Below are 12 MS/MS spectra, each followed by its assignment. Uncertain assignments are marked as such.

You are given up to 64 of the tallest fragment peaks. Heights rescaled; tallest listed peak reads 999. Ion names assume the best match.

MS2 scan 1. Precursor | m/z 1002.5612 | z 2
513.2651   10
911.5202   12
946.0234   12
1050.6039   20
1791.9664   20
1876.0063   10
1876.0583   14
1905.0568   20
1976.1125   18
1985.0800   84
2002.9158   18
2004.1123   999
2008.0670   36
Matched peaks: b5 513.2651 | y8 911.5202 | y9-NH3 1050.6039 | y16 1791.9664 | y17 1905.0568 | precursor 2004.1123
Matches: {"VLDNAVTQ(-17.03)IRPLQQQGIK": "long shot, 15%", "VLDNAVTQIRPLQQQ(-17.03)GIK": "long shot, 5%", "VLDNAVTQIRPLQ(-17.03)QQGIK": "long shot, 5%", "VLDNAVTQIRPLQQ(-17.03)QGIK": "long shot, 5%"}

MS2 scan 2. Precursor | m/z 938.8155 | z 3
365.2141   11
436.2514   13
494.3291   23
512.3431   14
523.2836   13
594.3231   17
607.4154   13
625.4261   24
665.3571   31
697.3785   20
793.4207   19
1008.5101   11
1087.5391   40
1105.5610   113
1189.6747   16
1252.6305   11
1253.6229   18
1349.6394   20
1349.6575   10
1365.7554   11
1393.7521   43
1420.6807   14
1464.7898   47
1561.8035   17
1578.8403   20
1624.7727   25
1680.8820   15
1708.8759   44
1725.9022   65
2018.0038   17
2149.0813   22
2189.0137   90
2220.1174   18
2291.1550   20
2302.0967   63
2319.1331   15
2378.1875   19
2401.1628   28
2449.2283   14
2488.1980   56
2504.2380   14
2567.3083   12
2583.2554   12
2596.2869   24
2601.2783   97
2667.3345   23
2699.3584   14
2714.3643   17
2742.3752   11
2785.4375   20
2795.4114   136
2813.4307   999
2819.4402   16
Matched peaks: b9 1008.5101 | b10-H2O 1087.5391 | b10 1105.5610 | b12-NH3 1349.6575 | y16-NH3 1578.8403
Matches: {"RYSSVNITSPNFVALAGAYGIQGN(+0.98)SVK": "long shot, 20%", "RYSSVNITSPNFVALAGAYGIQGNSVK via the M+1 peak": "long shot, 15%", "RYSSVNITSPN(+0.98)FVALAGAYGIQGNSVK": "long shot, 5%", "RYSSVNITSPNFVALAGAYGIQ(+0.98)GNSVK": "long shot, 5%"}

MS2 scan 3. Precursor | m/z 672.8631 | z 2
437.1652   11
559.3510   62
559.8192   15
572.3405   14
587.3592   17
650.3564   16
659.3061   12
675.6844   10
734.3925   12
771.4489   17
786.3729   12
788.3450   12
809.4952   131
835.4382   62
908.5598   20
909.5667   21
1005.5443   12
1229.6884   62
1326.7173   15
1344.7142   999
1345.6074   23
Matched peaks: b4 437.1652 | y5 559.3510 | b7 786.3729 | y7 809.4952 | y8 908.5598 | y8 isotope 909.5667 | y11 1229.6884 | precursor 1344.7142
Matches: {"DSSFVHLVTALR": "very likely, 90%"}

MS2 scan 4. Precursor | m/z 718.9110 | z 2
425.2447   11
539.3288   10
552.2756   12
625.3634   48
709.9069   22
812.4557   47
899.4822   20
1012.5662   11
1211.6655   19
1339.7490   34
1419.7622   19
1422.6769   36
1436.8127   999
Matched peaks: b4 425.2447 | b6 625.3634 | precursor-H2O^2+ 709.9069 | y8 812.4557 | y9 899.4822 | y10 1012.5662 | y12 1211.6655 | y13 1339.7490 | precursor 1436.8127
Matches: {"PKAQLSPAAVEIGR": "very likely, 90%"}

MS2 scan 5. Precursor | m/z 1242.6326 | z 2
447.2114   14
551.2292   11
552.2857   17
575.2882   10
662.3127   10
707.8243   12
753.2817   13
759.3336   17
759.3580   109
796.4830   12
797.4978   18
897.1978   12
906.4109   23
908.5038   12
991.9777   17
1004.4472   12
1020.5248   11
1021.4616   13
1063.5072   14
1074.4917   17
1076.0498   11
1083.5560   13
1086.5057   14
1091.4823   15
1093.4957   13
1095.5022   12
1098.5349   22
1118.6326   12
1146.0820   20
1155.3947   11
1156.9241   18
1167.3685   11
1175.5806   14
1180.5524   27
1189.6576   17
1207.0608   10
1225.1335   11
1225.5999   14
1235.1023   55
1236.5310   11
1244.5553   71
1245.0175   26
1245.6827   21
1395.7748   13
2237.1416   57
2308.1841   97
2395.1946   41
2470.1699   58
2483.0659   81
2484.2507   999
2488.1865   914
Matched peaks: y5 447.2114 | y6 575.2882 | y7 662.3127 | y8 759.3580 | b8 796.4830 | y11-NH3 1074.4917 | b21^2+ 1083.5560 | b11 1118.6326 | b23-NH3^2+ 1146.0820 | b12 1189.6576 | b22 2237.1416 | b23 2308.1841 | b24 2395.1946 | precursor 2484.2507
Matches: {"VLLSVLGNHQGAGFANFPSQQAASA": "very likely, 90%"}

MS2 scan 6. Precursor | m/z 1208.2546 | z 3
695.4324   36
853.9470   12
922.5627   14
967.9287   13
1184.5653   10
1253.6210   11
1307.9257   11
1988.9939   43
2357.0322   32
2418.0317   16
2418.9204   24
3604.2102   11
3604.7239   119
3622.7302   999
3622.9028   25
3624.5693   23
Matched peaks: y7 695.4324 | y9 922.5627 | y17-NH3 1988.9939 | b20 2357.0322 | precursor 3622.7302
Matches: {"LSYGGVDVSDKFDYAW(+15.99)NPYYGTWQVPGIALPK": "long shot, 20%", "LSYGGVDVSDKFDYAWNPYYGTW(+15.99)QVPGIALPK": "long shot, 5%", "LSYGGVDVSDKFDYAWNP(+15.99)YYGTWQVPGIALPK": "long shot, 5%"}

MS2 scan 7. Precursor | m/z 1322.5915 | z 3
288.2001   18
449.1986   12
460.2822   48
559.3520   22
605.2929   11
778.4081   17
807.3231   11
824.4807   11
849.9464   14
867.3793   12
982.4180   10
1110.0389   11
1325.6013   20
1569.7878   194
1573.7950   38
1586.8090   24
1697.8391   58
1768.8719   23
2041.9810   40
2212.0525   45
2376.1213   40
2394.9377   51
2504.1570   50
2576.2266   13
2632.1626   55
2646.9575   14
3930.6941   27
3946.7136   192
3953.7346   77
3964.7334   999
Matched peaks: none
Matches: no peptide assigned

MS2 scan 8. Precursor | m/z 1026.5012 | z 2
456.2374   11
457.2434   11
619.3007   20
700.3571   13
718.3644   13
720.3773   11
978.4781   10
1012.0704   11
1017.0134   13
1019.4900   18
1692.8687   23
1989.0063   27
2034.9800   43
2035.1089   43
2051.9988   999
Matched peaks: b5 456.2374 | b6 619.3007 | b7-H2O 700.3571 | b7 718.3644 | precursor 2051.9988
Matches: {"PTSVAYVEVNNNSM(+15.99)LNVGK": "toss-up, 60%"}

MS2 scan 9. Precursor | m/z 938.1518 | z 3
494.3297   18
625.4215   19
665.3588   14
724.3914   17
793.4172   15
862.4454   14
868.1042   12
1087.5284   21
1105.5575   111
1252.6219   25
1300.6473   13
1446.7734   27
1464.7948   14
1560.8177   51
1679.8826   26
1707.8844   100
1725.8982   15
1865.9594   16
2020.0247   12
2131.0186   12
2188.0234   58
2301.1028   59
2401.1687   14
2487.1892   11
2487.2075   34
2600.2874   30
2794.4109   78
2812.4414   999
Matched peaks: none
Matches: no confident match

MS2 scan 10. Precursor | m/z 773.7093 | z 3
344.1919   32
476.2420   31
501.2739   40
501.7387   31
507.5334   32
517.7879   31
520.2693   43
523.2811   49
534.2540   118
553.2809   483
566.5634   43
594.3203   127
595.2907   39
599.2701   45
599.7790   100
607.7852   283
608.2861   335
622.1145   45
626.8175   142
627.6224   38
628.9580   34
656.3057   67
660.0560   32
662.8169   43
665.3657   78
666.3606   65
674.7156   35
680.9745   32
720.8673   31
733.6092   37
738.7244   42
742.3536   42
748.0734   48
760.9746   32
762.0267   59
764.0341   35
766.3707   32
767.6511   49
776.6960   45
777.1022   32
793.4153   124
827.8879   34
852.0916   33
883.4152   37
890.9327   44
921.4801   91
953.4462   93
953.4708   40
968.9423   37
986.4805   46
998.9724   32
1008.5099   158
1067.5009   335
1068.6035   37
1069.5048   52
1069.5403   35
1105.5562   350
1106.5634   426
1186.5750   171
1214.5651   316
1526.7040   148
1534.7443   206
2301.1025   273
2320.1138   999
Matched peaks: y5 523.2811 | b11^2+ 534.2540 | y11^2+ 553.2809 | y6 594.3203 | b12-NH3^2+ 599.2701 | b12^2+ 607.7852 | b12^2+ isotope 608.2861 | y12^2+ 626.8175 | b13^2+ 656.3057 | y7 665.3657 | y8 793.4153 | b16^2+ 827.8879 | y9 921.4801 | b10 953.4708 | b20-H2O^2+ 968.9423 | y10 1008.5099 | b11 1067.5009 | y11 1105.5562 | y11 isotope 1106.5634 | a12 1186.5750 | b12 1214.5651 | b15 1526.7040
Matches: {"LGNHQGAGFANFPSQQAASAFAK": "very likely, 90%"}

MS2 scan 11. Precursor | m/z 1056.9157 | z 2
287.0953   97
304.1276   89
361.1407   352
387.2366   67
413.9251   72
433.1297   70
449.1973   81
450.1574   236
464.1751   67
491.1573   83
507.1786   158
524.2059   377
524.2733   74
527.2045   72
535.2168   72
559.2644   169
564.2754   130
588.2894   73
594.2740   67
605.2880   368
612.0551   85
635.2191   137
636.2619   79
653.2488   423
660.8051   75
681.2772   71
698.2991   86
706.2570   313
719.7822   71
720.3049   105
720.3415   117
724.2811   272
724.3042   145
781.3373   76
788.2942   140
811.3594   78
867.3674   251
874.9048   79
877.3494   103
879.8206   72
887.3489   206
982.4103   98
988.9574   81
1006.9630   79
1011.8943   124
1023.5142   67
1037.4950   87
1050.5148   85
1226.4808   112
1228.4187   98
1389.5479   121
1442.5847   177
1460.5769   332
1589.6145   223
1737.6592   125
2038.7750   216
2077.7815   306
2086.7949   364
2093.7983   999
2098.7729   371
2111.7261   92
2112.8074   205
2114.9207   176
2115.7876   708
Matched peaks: y3-NH3 287.0953 | y3 304.1276 | y4 361.1407 | b4 449.1973 | EYGN internal 464.1751 | y5-NH3 507.1786 | y5 524.2059 | b6 605.2880 | y6 653.2488 | b7 720.3049 | y7 724.2811 | y8 887.3489 | b9 982.4103 | b11 1226.4808 | y11-H2O 1228.4187 | b12 1389.5479 | b13-H2O 1442.5847 | b13 1460.5769 | b14 1589.6145 | precursor 2112.8074
Matches: {"YGLDGVDFDDEYAEYGNNG": "near certain, 99%"}

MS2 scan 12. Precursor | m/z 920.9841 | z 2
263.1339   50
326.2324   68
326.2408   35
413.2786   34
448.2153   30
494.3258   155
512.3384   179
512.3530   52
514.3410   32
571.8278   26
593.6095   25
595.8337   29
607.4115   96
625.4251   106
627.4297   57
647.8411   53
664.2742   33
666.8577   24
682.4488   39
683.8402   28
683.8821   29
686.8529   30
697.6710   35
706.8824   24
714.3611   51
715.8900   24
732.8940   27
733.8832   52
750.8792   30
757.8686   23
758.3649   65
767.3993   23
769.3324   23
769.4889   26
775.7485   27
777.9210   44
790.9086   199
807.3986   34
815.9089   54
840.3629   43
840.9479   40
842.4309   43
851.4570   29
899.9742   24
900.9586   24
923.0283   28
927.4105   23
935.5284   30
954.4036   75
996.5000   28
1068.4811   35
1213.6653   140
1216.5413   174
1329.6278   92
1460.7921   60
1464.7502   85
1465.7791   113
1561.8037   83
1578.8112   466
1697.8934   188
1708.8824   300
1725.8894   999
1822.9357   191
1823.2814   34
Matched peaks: y2 263.1339 | b3 326.2408 | b4 413.2786 | y4 448.2153 | b5-H2O 494.3258 | b5 512.3384 | b6-H2O 607.4115 | b6 625.4251 | b7 682.4488 | b15^2+ 732.8940 | y15^2+ 758.3649 | y12 1216.5413 | y13 1329.6278 | b16-NH3 1561.8037 | b16 1578.8112 | a17 1697.8934 | b17-NH3 1708.8824 | b17 1725.8894
Matches: {"VLLSVLGNHQGAGFANFP": "near certain, 99%"}

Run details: The proteins were cleaved with trypsin. Recorded with CID fragmentation (instrument: timsTOF Pro).